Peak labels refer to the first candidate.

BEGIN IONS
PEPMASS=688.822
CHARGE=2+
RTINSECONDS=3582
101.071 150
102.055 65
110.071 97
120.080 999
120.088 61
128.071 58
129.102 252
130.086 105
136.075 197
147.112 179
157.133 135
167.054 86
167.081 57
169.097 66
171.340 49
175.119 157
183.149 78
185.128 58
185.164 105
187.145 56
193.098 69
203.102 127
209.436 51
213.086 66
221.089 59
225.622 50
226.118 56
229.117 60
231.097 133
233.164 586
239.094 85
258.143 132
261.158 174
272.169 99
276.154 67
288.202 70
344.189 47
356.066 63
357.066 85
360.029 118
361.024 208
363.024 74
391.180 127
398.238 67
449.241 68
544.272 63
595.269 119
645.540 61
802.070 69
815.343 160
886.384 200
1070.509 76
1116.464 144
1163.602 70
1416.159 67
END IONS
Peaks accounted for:
mz,ion
120.080,imm F
233.164,a2
129.102,y1-H2O
886.384,y8
136.075,imm Y
147.112,y1
261.158,b2
815.343,y7
1116.464,y10
231.097,int. TE
258.143,y2-H2O
203.102,int. TE-CO
391.180,y3
595.269,y5
130.086,y1-NH3
193.098,int. GY-CO
276.154,y2
213.086,int. TE-H2O
102.055,imm E
544.272,b5-H2O
221.089,int. GY
Likeliest peptide: FLTEAGYGFDEK (99%)
Mods: none
Theoretical neutral mass: 1375.6296 Da
Backbone bonds with an ion: 7 of 11
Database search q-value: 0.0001
Source protein: Protein SirB1 N-terminal domain-containing protein (NITMOv2_0469, A0A0K2G7K7)
Taxon: Nitrospira moscoviensis
Stretches of unproven order: F1-L2, T3-E4, G6-Y7, G8-F9

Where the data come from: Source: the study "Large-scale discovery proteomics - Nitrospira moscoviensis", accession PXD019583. Organism: Nitrospira moscoviensis. The sample: run type: fraction series; strain: M-1; genome: NZ_CP011801.1; material: cells; medium: NOB mineral salts medium with nitrite; setting: membrane bioreactor, steady state; extract: soluble protein fraction, high pH reversed-phase fractionated; fraction: high pH fraction 4. Digestion was done with trypsin. Instrument for these spectra: Q Exactive.